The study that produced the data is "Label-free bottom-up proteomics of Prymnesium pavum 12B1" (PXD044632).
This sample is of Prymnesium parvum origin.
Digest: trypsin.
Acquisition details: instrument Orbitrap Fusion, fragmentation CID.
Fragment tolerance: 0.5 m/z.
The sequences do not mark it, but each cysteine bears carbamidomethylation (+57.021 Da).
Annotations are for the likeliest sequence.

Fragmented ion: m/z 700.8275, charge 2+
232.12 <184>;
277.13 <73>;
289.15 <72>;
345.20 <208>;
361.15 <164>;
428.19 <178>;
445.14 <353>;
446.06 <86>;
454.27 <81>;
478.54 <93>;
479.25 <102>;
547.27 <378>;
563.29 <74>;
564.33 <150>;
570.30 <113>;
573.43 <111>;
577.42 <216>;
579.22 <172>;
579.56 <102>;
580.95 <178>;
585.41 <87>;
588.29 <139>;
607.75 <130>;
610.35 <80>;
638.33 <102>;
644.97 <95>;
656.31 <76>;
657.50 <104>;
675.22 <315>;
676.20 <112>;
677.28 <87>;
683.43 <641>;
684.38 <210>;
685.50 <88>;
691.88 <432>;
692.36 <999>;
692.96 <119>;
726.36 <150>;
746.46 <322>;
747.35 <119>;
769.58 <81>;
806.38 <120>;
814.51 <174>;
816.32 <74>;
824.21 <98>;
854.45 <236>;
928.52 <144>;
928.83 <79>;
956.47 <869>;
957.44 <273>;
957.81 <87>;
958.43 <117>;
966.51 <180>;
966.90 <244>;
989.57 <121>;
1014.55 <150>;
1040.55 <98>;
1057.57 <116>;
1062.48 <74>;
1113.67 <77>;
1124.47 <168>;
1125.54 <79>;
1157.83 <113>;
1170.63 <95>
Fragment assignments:
ion	m/z
y3	361.15
b5-NH3	428.19
b5	445.14
b5 isotope	446.06
y4	547.27
y10(2+)	564.33
y11(2+)	607.75
b7-NH3	638.33
y12-H2O(2+)	656.31
y5	675.22
y5 isotope	676.20
parent-H2O(2+)	691.88
b8	726.36
y6	746.46
y6 isotope	747.35
b9	854.45
y8	956.47
y8 isotope	957.44
b10	1040.55
Best hit: ADSGNPLAQWADR
Reliability: 99%
Formula: C59H89N19O21; Explained intensity: 40%; Precursor neutral mass: 1399.640 Da